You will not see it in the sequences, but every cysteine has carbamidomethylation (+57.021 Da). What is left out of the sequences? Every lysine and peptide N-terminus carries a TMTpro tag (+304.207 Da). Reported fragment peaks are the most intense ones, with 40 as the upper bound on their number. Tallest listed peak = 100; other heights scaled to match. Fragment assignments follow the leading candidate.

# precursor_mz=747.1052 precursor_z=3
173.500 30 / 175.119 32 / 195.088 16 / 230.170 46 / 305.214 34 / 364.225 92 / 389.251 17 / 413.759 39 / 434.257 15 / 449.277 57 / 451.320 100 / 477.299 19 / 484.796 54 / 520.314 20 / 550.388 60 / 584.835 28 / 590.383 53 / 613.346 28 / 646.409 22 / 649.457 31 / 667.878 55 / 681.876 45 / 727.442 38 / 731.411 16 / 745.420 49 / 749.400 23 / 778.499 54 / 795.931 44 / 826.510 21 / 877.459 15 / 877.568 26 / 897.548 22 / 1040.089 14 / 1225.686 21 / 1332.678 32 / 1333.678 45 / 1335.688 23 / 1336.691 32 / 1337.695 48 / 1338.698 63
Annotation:
195.088: GH internal
305.214: cleaved tag
364.225: b4^2+
413.759: b5^2+
449.277: b6^2+
451.320: y1
477.299: b2
484.796: b7^2+
520.314: b8^2+
550.388: y2
584.835: b9^2+
590.383: b3
613.346: b10^2+
649.457: y3
681.876: b11^2+
727.442: b4
731.411: b12^2+
778.499: y4
795.931: b13^2+
826.510: b5
877.568: y5
897.548: b6
1225.686: b10
Call: TALHVAAAEGHVEVVK [99%]
Chemical formula: C88[13C]14H169N23[15N]4O28 | Mass error: -2.0 ppm | Cleavages seen: 14 of 15 | Stretches of unproven order: T1-A2

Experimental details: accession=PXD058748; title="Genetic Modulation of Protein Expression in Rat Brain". The analysed material came from Rattus norvegicus. The sample: material: whole brain. Enzyme used for proteolysis: trypsin. Instrument used: Orbitrap Fusion. Fragmentation used: HCD.